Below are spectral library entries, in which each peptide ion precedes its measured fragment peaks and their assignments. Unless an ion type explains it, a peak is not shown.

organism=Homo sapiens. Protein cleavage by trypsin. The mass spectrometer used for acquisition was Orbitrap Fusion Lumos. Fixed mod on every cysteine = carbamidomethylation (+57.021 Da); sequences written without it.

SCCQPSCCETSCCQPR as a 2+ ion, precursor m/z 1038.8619
- 133.043 (0.270) = immonium C(cam)
- 175.118 (0.130) = y1
- 220.075 (0.056) = a2
- 248.070 (0.447) = b2
- 272.171 (0.321) = y2
- 289.096 (0.453) = int(CQ)
- 321.069 (0.032) = int(CC)
- 400.230 (0.104) = y3
- 408.101 (0.278) = b3
- 449.124 (0.037) = int(CCQ)
- 536.159 (0.113) = b4
- 560.260 (0.114) = y4
- 634.199 (0.042) = int(PSCCE)
- 720.291 (0.159) = y5
- 771.282 (0.333) = y12(2+)
- 807.325 (0.282) = y6
- 826.310 (0.105) = y13-18(2+)
- 908.373 (0.338) = y7
- 1197.446 (0.239) = y9
- 1357.481 (0.175) = y10
- 1444.503 (0.161) = y11
- 1541.558 (1.000) = y12
Match probability: 0.99

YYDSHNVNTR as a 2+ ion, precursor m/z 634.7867
- 110.071 (0.515) = immonium H
- 136.076 (0.832) = immonium Y
- 158.092 (0.028) = y1-17
- 175.119 (0.234) = y1
- 225.097 (0.045) = int(SH)
- 276.166 (0.040) = y2
- 299.138 (0.726) = a2
- 327.132 (0.052) = b2
- 370.693 (0.222) = y6(2+)
- 390.208 (0.149) = y3
- 414.209 (0.445) = y7(2+)
- 442.159 (0.146) = b3
- 471.723 (0.485) = y8(2+)
- 489.275 (0.151) = y4
- 544.740 (0.061) = y9-17(2+)
- 553.254 (0.631) = y9(2+)
- 603.318 (0.513) = y5
- 625.782 (0.176) = prec-18(2+)
- 626.274 (0.310) = prec-17(2+)
- 740.380 (0.362) = y6
- 780.292 (0.095) = b6
- 827.415 (0.430) = y7
- 879.360 (0.049) = b7
- 942.438 (1.000) = y8
- 1105.499 (0.113) = y9
Match probability: 0.99